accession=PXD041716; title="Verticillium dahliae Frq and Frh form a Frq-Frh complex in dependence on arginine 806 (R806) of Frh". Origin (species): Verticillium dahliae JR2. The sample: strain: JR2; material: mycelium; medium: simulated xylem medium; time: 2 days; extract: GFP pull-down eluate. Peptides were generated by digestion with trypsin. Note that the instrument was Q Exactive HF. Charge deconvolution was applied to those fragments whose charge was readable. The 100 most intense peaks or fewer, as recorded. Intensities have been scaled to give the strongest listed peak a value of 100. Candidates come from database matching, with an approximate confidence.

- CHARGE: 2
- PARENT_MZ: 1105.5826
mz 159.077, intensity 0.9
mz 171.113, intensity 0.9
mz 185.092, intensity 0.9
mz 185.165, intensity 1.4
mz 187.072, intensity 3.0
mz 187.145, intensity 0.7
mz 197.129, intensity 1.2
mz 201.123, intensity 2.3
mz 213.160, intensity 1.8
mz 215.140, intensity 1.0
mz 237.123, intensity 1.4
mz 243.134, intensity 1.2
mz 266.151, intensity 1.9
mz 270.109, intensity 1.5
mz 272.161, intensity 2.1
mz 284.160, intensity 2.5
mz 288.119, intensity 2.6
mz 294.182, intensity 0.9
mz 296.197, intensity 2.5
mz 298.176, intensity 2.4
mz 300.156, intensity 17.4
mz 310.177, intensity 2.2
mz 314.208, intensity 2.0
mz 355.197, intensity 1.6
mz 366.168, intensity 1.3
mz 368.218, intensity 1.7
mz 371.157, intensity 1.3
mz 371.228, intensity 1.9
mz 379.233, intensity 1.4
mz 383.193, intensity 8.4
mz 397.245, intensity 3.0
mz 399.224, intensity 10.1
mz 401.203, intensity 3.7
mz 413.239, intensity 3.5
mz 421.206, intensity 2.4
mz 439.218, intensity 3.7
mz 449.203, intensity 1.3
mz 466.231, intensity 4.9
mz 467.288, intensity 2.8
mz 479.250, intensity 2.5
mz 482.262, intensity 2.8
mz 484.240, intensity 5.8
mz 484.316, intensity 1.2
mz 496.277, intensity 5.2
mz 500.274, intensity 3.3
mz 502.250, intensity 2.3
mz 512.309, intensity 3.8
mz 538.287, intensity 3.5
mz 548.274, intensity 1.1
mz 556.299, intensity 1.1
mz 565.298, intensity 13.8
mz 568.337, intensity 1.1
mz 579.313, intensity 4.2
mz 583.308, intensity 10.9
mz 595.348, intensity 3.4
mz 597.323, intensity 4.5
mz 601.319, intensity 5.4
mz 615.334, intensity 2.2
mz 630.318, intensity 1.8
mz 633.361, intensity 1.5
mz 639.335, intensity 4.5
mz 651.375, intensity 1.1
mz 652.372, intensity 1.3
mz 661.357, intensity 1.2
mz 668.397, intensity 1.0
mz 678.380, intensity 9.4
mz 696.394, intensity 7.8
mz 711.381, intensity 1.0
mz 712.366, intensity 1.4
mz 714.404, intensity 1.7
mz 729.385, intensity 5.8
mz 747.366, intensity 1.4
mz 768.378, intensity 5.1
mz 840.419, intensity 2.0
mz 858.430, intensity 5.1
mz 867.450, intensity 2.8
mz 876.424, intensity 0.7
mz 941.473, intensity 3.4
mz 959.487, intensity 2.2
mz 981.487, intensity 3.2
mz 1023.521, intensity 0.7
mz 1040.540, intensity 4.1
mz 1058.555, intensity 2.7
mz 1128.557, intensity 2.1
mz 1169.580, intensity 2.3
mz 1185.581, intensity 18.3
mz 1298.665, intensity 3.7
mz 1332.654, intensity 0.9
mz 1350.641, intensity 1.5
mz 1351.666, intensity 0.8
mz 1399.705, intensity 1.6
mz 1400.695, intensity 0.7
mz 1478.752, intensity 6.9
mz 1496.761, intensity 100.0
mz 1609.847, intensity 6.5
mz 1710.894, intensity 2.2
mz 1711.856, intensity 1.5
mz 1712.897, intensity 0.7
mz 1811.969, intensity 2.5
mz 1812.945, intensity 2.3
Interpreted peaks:
| m/z | ion |
|---|---|
| 310.177 | y(2) |
| 439.218 | y(3) |
| 538.287 | y(4) |
| 639.335 | y(5) |
| 768.378 | y(6) |
| 867.450 | y(7) |
| 981.487 | y(8) |
| 1128.557 | y(9) |
| 1185.581 | y(10) |
| 1298.665 | y(11) |
| 1399.705 | y(12) |
| 1496.761 | y(13) |
| 1609.847 | y(14) |
| 1710.894 | y(15) |
| 187.072 | b(2) |
| 300.156 | b(3) |
| 399.224 | b(4) |
| 500.274 | b(5) |
| 601.319 | b(6) |
| 714.404 | b(7) |
| 421.206 | y(3)-H2O |
| 1478.752 | y(13)-H2O |
| 482.262 | b(5)-H2O |
| 583.308 | b(6)-H2O |
| 696.394 | b(7)-H2O |
| 159.077 | a(2) |
| 272.161 | a(3) |
| 371.228 | a(4) |
| 171.113 | internal IG |
| 185.165 | internal IV-CO |
| 187.145 | internal TI-CO |
| 197.129 | internal TI-H2O |
| 201.123 | internal VT |
| 213.160 | internal IV |
| 215.140 | internal TI |
| 243.134 | internal EI |
| 296.197 | internal IVT-H2O |
| 314.208 | internal IVT |
| 413.239 | internal TTIP |
Call: GEIVTTIPTIGFNVETVEYK
How sure: almost certain
Mods: none
Calculated mass: 2209.1518 Da
Precursor mass error: -0.5 ppm
Protein match: ADP-ribosylation factor (BJF96_g4826, A0A444S3G1)
Location: 83-102
Specificity: one end was not made by the enzyme
Residues whose order the peaks leave open: G1-E2, Y19-K20